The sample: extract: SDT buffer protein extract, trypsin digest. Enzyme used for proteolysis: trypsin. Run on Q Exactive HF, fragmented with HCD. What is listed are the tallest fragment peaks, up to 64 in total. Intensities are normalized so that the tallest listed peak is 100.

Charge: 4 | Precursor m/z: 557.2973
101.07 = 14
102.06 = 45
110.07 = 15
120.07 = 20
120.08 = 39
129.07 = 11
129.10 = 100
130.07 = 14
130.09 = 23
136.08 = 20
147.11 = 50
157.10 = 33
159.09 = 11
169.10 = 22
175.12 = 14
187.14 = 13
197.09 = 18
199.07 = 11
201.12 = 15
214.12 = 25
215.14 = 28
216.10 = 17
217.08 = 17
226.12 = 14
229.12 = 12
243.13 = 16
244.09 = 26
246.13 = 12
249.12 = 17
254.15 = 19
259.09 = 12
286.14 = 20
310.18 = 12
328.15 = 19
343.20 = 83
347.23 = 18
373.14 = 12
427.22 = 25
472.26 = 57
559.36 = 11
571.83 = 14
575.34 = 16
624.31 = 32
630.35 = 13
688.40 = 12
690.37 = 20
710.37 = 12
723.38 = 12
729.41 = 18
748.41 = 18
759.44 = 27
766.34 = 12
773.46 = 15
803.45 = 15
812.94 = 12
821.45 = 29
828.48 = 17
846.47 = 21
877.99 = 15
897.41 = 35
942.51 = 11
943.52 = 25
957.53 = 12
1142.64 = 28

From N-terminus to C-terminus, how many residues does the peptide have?
Residue count: 19.

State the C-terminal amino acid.
Lysine (K)

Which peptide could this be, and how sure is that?
VNEELEQNKPNKLDLDTVK - firm

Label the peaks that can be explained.
101.07 is imm. Q, 102.06 is imm. E, 129.10 is y1-H2O+, 130.09 is y1-NH3+, 147.11 is y1+, 197.09 is b2-NH3+, 214.12 is b2+, 347.23 is y3+, 373.14 is internal NEE, 571.83 is y10++, 575.34 is y5+, 690.37 is y6+, 748.41 is y13-NH3++, 803.45 is y7+, 812.94 is y14-NH3++, 821.45 is y14++, 877.99 is y15++, 942.51 is y16++, 1142.64 is y10+

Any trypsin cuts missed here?
n = 1; after K12.

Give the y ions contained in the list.
y1, y3, y5, y6, y7, y10, y14, y15 and y16.